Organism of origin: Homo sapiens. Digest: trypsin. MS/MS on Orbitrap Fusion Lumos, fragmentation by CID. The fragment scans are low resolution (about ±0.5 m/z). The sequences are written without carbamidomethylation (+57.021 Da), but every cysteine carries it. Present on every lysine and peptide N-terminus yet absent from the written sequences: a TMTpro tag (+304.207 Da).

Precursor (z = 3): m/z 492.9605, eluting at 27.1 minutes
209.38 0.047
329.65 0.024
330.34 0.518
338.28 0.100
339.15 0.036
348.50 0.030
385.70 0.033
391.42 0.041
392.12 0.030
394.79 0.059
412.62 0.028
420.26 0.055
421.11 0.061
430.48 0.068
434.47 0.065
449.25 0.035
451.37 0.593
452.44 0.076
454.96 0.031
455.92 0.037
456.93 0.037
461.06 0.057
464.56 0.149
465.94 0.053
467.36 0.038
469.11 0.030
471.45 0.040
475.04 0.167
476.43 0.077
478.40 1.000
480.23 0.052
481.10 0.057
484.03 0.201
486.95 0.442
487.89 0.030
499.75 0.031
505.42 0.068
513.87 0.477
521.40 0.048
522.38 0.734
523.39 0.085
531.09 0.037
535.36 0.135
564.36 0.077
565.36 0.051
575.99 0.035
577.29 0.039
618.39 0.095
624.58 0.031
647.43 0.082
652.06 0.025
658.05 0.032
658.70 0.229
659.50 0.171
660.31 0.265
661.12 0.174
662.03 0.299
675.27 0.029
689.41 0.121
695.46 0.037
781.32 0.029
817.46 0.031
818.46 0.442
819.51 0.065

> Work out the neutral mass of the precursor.
First m/z − 1.00728, then × 3: 1475.860 Da.

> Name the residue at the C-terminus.
Lysine, i.e. K.

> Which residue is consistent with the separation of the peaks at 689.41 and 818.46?
Subtraction gives 129.05, which matches the residue mass of glutamate (E) (129.04).

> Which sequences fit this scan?
- EAIAEHAK: confident, 99%

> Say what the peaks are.
330.34 y3 2+, 394.79 y4 2+, 451.37 y1, 452.44 y1 M+1, 478.40 b6 2+, 513.87 b7 2+, 522.38 y2, 523.39 y2 M+1, 618.39 b3, 689.41 b4, 818.46 b5, 819.51 b5 M+1

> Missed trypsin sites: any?
Count: 0.

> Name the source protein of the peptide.
Prolyl endopeptidase-like (PREPL, Q4J6C6), residues 662 to 669.